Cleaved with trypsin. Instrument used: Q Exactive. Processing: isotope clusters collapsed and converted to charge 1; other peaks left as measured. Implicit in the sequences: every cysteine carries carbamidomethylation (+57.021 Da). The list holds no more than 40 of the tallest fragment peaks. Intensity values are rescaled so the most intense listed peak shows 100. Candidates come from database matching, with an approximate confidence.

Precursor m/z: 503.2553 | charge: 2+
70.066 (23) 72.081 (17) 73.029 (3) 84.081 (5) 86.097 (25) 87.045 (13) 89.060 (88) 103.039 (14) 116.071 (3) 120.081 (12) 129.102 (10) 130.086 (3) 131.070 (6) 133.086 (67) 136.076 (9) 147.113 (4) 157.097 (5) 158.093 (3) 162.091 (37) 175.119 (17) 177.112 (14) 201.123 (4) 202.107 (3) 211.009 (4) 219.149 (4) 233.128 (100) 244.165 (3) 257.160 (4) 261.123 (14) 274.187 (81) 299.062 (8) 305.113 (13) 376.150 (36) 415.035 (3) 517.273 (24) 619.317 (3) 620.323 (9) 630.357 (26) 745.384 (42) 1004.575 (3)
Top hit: [Delta:H(2)C(2)]-AYDLGADVR
Chance of being right: 0.85
Close rivals: nothing close
Modifications: an acetaldehyde adduct on the N-terminus | Theoretical neutral mass: 1004.4927 Da | Intensity explained: 55% | Cleavages seen: 5 of 8 | Neutral mass: 1004.496 Da | Order taken from the database: A1-Y2, G5-D7
Fragment ions: {"70.07": "a1", "72.08": "V immonium", "86.10": "L/I immonium", "136.08": "Y immonium", "158.09": "y1-NH3", "175.12": "y1", "233.13": "a2", "257.16": "y2-NH3", "261.12": "b2", "274.19": "y2", "376.15": "b3", "517.27": "y5", "630.36": "y6", "745.38": "y7"}